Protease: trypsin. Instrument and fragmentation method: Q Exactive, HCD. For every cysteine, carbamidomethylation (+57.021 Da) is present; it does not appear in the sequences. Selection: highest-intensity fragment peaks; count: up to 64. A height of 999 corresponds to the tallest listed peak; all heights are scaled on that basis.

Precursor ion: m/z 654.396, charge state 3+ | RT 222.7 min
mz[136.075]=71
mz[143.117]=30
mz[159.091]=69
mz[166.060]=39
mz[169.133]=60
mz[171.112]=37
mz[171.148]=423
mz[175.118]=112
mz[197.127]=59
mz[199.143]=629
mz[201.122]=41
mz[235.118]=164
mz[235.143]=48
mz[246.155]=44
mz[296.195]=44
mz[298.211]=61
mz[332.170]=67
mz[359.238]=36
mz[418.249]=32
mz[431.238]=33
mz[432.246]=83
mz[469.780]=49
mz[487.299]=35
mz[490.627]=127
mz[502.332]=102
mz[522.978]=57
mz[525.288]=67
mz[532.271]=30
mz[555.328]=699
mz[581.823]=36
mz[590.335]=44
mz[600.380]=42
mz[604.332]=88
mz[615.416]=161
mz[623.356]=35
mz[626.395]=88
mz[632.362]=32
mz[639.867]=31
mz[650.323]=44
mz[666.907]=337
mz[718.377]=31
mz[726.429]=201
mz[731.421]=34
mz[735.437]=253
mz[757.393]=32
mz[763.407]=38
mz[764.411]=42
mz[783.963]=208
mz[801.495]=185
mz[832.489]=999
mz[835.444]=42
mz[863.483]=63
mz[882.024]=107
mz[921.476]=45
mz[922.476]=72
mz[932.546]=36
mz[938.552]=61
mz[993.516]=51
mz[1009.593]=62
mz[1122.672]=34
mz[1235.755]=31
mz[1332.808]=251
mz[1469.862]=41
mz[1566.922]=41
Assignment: VVVPPHPLIAHWLTLLR
Est. probability: 99%
Intensity explained: 77% | Backbone bonds with an ion: 13 of 16 | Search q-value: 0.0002
Fragment ions: 832.489 [y14^2] | 555.328 [y14^3] | 199.143 [b2] | 171.148 [a2] | 666.907 [y11^2] | 735.437 [y12^2] | 1332.808 [y11] | 783.963 [y13^2] | 726.429 [b7] | 801.495 [y6] | 235.118 [PH internal] | 615.416 [y5] | 175.118 [y1] | 882.024 [y15^2] | 502.332 [y4] | 159.091 [W immonium] | 332.170 [PPH internal] | 1009.593 [y8] | 298.211 [b3] | 938.552 [y7] | 169.133 [VP-CO internal] | 197.127 [VP internal] | 469.780 [y7^2] | 296.195 [VVP internal] | 1566.922 [y13] | 1469.862 [y12] | 1122.672 [y9] | 431.238 [VPPH internal] | 1235.755 [y10]